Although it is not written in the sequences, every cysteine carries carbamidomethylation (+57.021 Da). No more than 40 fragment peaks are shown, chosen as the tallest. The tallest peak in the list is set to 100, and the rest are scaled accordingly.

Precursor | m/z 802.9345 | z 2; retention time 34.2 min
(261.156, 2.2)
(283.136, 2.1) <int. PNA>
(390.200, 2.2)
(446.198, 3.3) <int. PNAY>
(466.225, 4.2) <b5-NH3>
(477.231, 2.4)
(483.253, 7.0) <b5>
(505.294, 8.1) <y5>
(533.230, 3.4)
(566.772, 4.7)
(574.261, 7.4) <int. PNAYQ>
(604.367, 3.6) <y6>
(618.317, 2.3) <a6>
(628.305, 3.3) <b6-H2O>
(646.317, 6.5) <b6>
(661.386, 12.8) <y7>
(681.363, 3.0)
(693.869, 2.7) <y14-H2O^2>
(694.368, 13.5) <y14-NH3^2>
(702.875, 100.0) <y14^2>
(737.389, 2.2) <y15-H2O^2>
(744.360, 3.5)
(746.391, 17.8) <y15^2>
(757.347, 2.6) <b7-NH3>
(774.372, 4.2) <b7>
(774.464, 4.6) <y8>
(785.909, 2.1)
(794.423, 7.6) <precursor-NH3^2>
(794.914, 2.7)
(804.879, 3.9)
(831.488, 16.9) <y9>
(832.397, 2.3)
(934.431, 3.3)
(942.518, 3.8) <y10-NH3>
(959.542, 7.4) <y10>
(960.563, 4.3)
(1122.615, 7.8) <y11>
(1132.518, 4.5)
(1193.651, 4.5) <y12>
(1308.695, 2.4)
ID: ISPNAYQGLGVSGLTK
Match probability: 99%
Modified residues: none
Theoretical neutral mass: 1603.8570 Da
Precursor error: -1.6 ppm
Backbone bonds with an ion: 10 of 15
Neutral mass: 1603.854 Da
Termini: one end was not made by the enzyme

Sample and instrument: Source organism: Mycobacterium phage Bxb1. Recorded for this sample: material: purified phage particles; extract: SDS lysate, S-trap tryptic digest. Proteins were proteolysed with trypsin. For these measurements the instrument was timsTOF Pro 2.